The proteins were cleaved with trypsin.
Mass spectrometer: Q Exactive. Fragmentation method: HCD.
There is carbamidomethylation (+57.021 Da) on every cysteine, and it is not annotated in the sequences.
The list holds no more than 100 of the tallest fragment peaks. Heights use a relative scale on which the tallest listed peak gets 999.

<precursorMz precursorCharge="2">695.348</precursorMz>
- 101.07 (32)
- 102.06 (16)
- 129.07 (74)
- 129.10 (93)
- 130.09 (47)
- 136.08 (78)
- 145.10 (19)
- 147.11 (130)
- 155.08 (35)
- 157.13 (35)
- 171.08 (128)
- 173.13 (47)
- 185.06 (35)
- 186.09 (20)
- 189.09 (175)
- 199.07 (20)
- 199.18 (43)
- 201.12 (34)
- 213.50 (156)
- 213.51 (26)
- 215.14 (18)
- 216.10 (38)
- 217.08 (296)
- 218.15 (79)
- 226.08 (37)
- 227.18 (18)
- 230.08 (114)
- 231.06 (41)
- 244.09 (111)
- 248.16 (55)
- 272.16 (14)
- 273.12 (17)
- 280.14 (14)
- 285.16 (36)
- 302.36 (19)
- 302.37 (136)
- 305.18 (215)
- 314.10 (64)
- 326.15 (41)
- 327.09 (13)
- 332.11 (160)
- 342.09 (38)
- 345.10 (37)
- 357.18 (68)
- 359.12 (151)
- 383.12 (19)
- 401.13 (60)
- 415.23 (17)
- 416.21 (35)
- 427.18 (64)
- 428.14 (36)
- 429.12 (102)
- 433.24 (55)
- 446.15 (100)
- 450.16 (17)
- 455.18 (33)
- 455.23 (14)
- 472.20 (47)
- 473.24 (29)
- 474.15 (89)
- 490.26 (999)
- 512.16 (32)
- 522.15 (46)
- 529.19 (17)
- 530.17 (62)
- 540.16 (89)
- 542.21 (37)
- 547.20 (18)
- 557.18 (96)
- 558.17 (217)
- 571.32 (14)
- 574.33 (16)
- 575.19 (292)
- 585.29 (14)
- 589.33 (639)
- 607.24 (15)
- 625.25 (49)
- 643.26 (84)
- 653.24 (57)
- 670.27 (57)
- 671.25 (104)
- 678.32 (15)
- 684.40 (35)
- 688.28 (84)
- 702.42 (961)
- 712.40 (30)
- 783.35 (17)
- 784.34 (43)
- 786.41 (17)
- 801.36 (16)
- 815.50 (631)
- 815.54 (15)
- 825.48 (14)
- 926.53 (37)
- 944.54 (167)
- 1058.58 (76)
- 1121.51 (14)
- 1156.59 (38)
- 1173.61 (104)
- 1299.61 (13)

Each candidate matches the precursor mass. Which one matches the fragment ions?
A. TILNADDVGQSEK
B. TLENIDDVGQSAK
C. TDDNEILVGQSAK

Candidate C, TDDNEILVGQSAK. How many b and y ions does each candidate match? 2 for A, 9 for B and 17 for C.

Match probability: 99%
Peak annotations:
y1 +K: 147.11
y2 +A: 218.15
y3 +S: 305.18
y4 +Q: 433.24
y5 +G: 490.26
y6 +V: 589.33
y7 +L: 702.42
y8 +I: 815.50
y9 +E: 944.54
y10 +N: 1058.58
y11 +D: 1173.61
b2 +TD: 217.08
b3 +D: 332.11
b4 +N: 446.15
b5 +E: 575.19
b6 +I: 688.28
b7 +L: 801.36
y1-H2O: 129.10
y1-NH3: 130.09
y2-NH3: 201.12
y4-H2O: 415.23
y4-NH3: 416.21
y5-NH3: 473.24
y6-H2O: 571.32
y7-H2O: 684.40
y9-H2O: 926.53
y11-NH3: 1156.59
b2-H2O: 199.07
b3-H2O: 314.10
b4-H2O: 428.14
b4-NH3: 429.12
b5-H2O: 557.18
b5-NH3: 558.17
b6-H2O: 670.27
b6-NH3: 671.25
b7-H2O: 783.35
b7-NH3: 784.34
a2: 189.09
a5: 547.20
internal GQ: 186.09
internal IL-CO: 199.18
internal QS: 216.10
internal NE-H2O: 226.08
internal IL: 227.18
internal DN: 230.08
internal DD: 231.06
internal NE: 244.09
internal GQS: 273.12
internal VGQ: 285.16
internal DDN: 345.10
internal NEI: 357.18
internal DNE: 359.12
internal DNEI: 472.20
internal DDNE: 474.15
Imm-Q: 101.07
Imm-E: 102.06